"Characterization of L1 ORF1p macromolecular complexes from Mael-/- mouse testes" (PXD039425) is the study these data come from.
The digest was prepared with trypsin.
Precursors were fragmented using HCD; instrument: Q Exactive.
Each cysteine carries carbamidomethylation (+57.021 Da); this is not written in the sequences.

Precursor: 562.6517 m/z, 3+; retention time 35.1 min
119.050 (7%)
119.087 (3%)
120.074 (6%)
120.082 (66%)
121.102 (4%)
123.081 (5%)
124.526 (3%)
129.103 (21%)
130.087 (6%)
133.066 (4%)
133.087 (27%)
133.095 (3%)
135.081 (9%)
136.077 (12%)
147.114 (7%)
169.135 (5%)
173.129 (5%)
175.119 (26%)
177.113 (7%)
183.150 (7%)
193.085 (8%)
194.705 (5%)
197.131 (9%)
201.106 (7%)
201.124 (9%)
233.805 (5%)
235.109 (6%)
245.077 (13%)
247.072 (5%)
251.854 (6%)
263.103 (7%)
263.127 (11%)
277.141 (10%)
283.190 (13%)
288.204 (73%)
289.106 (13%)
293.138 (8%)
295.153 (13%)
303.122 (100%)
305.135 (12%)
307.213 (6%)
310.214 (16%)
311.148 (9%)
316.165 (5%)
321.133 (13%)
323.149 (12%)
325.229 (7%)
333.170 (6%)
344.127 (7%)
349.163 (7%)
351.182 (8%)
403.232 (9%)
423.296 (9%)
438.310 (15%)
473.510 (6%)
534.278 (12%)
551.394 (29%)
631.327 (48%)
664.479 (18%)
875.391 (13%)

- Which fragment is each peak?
  175.119 y1; 288.204 y2; 403.232 y3; 534.278 y4; 631.327 y5; 316.165 y5++; 875.391 y7; 325.229 b3; 438.310 b4; 551.394 b5; 664.479 b6; 307.213 b3-H2O; 310.214 int. PVI; 344.127 int. PMD; 423.296 int. PVII; 120.082 F immonium

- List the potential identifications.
  KPVIIIFDEPMDIR, probability 0.99

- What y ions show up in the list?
  y1, y2, y3, y4, y5 and y7.

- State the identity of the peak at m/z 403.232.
  The ion y3 accounts for m/z 403.232: the last 3 residues (DIR), charge 1+.